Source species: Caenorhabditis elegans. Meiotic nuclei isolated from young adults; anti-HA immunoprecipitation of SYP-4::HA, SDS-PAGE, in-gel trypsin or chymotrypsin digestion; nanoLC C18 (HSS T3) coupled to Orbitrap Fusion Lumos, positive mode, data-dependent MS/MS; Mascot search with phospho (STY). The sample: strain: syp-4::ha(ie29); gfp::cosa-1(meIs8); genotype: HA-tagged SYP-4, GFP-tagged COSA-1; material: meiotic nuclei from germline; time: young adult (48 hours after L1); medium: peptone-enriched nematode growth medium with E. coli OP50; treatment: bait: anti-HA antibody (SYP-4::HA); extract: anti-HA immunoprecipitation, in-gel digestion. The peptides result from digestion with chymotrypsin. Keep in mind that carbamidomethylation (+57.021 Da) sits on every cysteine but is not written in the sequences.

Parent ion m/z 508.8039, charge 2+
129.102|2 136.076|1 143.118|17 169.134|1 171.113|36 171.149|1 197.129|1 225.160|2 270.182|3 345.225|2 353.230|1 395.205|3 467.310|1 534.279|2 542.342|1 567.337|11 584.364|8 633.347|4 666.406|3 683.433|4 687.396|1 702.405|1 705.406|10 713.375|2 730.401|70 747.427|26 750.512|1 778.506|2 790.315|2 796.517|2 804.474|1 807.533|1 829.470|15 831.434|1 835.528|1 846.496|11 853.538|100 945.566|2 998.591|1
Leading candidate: AVVPVRRGY
Conf.: 0.99
Mods: none; Molecular formula: C46H77N15O11; Error: +0.5 ppm; Bonds covered: 6 of 8; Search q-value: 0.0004; Source protein: Small ribosomal subunit protein uS5 (rps-2, P51403); Position in protein: 157-165; Neutral mass: 1015.593 Da
Assignments:
136.08 Imm-Y
143.12 a2
169.13 VP-CO internal
171.11 b2
197.13 VP internal
270.18 b3
353.23 PVR internal
395.21 y3
534.28 y4-NH3
633.35 y5-NH3
730.40 y6-NH3
747.43 y6
750.51 a7
778.51 b7
807.53 a8
829.47 y7-NH3
835.53 b8
846.50 y7
945.57 y8